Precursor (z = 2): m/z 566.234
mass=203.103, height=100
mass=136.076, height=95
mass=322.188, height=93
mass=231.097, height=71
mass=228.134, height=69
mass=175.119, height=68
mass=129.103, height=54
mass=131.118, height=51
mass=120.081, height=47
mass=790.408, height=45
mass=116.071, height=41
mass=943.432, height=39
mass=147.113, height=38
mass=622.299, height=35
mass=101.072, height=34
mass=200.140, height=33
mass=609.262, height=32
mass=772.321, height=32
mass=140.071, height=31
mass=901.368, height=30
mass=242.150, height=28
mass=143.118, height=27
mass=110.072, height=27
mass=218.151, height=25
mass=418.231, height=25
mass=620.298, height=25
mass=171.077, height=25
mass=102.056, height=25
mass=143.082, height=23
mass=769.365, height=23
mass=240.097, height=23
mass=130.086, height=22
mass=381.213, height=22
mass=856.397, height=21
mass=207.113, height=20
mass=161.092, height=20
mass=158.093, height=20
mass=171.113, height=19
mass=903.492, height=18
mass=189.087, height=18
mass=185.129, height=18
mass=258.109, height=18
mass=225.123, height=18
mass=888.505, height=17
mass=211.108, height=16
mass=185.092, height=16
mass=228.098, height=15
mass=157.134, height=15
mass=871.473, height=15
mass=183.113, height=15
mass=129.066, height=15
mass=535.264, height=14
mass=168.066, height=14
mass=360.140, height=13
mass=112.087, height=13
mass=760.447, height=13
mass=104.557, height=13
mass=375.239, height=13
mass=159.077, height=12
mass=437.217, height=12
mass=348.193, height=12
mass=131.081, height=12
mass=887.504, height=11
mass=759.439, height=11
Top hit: TEEYGDDFR
Confidence: 0.99
Mods: none
Molecular formula: C48H66N12O20
Theoretical neutral mass: 1130.4516 Da
Explained intensity: 35%
Residues the ladder does not order: T1-E2, G5-D6
Matched peaks: 102.056: imm. E, 112.087: imm. R-NH3, 120.081: imm. F, 136.076: imm. Y, 158.093: y1-NH3, 175.119: y1, 203.103: a2, 231.097: b2, 322.188: y2, 360.140: b3, 437.217: y3, 609.262: y5, 772.321: y6, 901.368: y7

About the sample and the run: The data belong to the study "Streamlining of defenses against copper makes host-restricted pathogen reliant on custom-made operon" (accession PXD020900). The sample was obtained from Bordetella bronchiseptica. Sample details: material: cells; medium: Stainer-Scholte medium. The peptides come from proteins digested with trypsin. The instrument in this experiment was Q Exactive.